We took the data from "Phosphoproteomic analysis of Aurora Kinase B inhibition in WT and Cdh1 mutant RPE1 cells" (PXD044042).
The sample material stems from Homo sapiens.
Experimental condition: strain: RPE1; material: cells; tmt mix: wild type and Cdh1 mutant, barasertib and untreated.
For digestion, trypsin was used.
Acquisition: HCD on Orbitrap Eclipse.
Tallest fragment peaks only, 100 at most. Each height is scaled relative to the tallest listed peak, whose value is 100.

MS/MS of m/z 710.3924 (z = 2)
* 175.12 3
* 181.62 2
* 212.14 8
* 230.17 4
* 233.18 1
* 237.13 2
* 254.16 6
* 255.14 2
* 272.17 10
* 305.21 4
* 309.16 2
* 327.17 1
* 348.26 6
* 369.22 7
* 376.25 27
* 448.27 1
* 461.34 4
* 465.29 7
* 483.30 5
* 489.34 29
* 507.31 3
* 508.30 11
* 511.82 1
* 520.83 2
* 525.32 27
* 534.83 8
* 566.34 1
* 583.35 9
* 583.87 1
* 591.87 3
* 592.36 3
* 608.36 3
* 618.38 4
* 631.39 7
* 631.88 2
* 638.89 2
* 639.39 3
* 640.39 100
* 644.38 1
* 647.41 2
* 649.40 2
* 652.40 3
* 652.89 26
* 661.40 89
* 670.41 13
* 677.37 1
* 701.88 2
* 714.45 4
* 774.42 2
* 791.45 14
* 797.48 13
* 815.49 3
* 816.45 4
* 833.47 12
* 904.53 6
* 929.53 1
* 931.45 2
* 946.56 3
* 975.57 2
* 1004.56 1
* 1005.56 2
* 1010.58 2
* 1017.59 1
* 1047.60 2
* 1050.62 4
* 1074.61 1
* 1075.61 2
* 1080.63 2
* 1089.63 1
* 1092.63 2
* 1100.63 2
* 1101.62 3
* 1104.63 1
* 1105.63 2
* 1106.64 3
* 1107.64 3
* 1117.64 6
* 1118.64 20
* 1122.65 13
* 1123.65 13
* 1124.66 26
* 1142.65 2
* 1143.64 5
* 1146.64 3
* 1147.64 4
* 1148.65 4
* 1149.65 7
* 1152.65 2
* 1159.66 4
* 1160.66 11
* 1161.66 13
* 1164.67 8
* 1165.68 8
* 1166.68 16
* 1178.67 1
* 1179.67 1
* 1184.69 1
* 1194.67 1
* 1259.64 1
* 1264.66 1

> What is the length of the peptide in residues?
Residues: 9.

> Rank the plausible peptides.
(+304.21)-ALPQT(+79.97)PRPR, very high, 99%

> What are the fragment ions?
y1 175.12, y2-H2O 254.16, y2-NH3 255.14, y2 272.17, tag ion 305.21, a1 348.26, b1 376.25, a2 461.34, b2 489.34, y4-H2O 507.31, y4-NH3 508.30, y4 525.32, y5-H3PO4 608.36, p-H3PO4++ 661.40, p-NH3++ 701.88, b4 714.45, b5-H3PO4 797.48, y7-H3PO4 833.47, y7 931.45, y8-H3PO4 946.56

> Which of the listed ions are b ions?
b1, b2 and b4.

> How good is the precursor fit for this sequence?
Calculation gives m/z 710.3933, hence an error of -1.2 ppm.